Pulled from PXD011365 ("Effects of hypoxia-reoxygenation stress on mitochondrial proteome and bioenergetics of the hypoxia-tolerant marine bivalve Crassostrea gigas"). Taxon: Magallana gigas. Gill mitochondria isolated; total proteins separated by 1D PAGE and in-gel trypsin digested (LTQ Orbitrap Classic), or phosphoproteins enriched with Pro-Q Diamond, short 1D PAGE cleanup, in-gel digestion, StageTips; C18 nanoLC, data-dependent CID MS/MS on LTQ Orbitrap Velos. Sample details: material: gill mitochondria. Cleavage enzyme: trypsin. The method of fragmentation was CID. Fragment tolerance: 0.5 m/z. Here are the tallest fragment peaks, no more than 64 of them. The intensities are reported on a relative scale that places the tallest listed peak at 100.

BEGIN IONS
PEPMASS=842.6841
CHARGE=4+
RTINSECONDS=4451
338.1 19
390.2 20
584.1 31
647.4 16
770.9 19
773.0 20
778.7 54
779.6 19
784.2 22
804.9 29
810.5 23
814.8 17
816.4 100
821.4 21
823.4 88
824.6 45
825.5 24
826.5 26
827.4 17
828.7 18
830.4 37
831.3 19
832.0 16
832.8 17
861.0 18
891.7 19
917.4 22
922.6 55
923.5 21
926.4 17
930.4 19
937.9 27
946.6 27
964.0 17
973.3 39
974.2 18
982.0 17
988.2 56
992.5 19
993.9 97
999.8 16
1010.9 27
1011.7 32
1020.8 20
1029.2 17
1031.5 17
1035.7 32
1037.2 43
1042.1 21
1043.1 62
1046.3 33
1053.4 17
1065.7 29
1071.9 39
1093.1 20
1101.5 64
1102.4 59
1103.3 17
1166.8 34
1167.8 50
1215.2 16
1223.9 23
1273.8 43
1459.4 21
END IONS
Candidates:
1) NQFPPEILNLPAEKEIQENQLVNEEIYR: 99%
Modifications: none
Monoisotopic mass: 3366.7096 Da
Precursor mass error: -0.7 ppm
Explained intensity: 35%
Cleavages seen: 11 of 27
Fragment matches: y_2 +YR (338.1) | y_6 (823.4) | y_7 +V (922.6) | y_8 +L (1035.7) | y_18(2+) (1101.5) | y_25(3+) (993.9) | b_3 +NQF (390.2) | b_7 (826.5) | b_10 +LNL (1166.8) | b_15(2+) (861.0) | b_16(2+) +I (917.4) | b_18(2+) +QE (1046.3) | b_21(2+) +NQL (1223.9) | b_25(2+) (1459.4) | b_10(2+) or b_5 (584.1) | y_17(2+) or b_9 (1053.4) | y_6 iso1 (824.6) | b_7 iso1 (827.4) | y_7 iso1 (923.5)